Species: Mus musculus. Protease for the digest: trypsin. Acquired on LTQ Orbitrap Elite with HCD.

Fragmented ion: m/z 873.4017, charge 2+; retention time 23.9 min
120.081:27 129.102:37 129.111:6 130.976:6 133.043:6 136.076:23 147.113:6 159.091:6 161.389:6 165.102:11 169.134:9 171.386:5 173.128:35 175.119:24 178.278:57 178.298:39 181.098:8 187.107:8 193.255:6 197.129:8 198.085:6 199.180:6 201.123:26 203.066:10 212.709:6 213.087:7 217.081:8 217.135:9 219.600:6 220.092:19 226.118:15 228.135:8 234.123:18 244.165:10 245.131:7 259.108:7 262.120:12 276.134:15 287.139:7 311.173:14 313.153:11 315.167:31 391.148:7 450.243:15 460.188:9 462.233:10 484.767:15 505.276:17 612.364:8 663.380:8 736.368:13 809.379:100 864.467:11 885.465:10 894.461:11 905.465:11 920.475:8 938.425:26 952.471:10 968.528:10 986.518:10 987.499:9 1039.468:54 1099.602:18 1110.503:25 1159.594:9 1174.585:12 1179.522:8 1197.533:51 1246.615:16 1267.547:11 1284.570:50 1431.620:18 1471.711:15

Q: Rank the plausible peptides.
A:
#1 SLNFSSATEPMMFQR, probability 0.99

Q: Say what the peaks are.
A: 120.081 immonium F, 173.128 a2, 175.119 y1, 201.123 b2, 228.135 LN internal, 234.123 NF-CO internal, 262.120 NF internal, 276.134 FQ internal, 315.167 b3, 450.243 y3, 462.233 b4, 809.379 y6, 938.425 y7, 1039.468 y8, 1110.503 y9, 1179.522 y10-H2O, 1197.533 y10, 1267.547 y11-NH3, 1284.570 y11

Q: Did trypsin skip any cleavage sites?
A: Zero missed sites.

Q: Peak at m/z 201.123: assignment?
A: The peak at m/z 201.123 belongs to b2, i.e. the first 2 residues (SL), charge 1+.

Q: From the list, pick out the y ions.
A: y1, y3, y6, y7, y8, y9, y10 and y11.